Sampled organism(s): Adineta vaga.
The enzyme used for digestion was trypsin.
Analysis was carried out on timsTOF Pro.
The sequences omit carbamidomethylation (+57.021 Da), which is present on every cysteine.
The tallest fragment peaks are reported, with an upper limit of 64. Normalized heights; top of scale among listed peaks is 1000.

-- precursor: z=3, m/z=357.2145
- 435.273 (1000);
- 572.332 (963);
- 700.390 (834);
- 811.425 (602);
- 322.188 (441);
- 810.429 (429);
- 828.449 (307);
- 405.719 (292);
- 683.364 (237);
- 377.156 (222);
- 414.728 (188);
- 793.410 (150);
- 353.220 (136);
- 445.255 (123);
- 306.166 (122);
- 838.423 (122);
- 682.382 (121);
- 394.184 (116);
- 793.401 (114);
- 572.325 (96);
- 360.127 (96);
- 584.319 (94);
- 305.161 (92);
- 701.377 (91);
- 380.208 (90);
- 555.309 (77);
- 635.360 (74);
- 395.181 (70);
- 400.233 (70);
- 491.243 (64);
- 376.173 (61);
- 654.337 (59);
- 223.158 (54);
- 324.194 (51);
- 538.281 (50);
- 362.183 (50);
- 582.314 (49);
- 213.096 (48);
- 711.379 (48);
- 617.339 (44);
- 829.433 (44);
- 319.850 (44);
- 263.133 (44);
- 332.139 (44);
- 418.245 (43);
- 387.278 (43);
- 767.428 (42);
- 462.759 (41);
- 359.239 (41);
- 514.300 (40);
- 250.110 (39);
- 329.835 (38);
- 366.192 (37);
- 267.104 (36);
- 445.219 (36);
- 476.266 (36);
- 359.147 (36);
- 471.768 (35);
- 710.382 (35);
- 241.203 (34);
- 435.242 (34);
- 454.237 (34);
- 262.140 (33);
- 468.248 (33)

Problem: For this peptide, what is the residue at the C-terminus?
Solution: The residue is arginine (R).

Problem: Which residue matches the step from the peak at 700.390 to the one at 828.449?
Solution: The gap amounts to 128.059; the matching residue is glutamine (Q) at residue mass 128.059.

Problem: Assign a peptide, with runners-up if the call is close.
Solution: KIQQHLFR 0.99

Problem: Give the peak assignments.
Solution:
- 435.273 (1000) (y3+);
- 572.332 (963) (y4+);
- 700.390 (834) (y5+);
- 811.425 (602) (y6-NH3+);
- 322.188 (441) (y2+);
- 810.429 (429) (?);
- 828.449 (307) (y6+);
- 405.719 (292) (?);
- 683.364 (237) (y5-NH3+);
- 377.156 (222) (?);
- 414.728 (188) (y6++);
- 793.410 (150) (?);
- 353.220 (136) (b3-NH3+);
- 445.255 (123) (?);
- 306.166 (122) (?);
- 838.423 (122) (?);
- 682.382 (121) (?);
- 394.184 (116) (int QQH);
- 793.401 (114) (?);
- 572.325 (96) (?);
- 360.127 (96) (?);
- 584.319 (94) (?);
- 305.161 (92) (y2-NH3+);
- 701.377 (91) (?);
- 380.208 (90) (?);
- 555.309 (77) (y4-NH3+);
- 635.360 (74) (b5+);
- 395.181 (70) (?);
- 400.233 (70) (?);
- 491.243 (64) (?);
- 376.173 (61) (?);
- 654.337 (59) (?);
- 223.158 (54) (?);
- 324.194 (51) (?);
- 538.281 (50) (?);
- 362.183 (50) (?);
- 582.314 (49) (?);
- 213.096 (48) (?);
- 711.379 (48) (?);
- 617.339 (44) (?);
- 829.433 (44) (?);
- 319.850 (44) (?);
- 263.133 (44) (?);
- 332.139 (44) (?);
- 418.245 (43) (y3-NH3+);
- 387.278 (43) (?);
- 767.428 (42) (?);
- 462.759 (41) (y7-NH3++);
- 359.239 (41) (?);
- 514.300 (40) (?);
- 250.110 (39) (?);
- 329.835 (38) (?);
- 366.192 (37) (?);
- 267.104 (36) (?);
- 445.219 (36) (?);
- 476.266 (36) (?);
- 359.147 (36) (?);
- 471.768 (35) (?);
- 710.382 (35) (?);
- 241.203 (34) (?);
- 435.242 (34) (?);
- 454.237 (34) (?);
- 262.140 (33) (?);
- 468.248 (33) (?)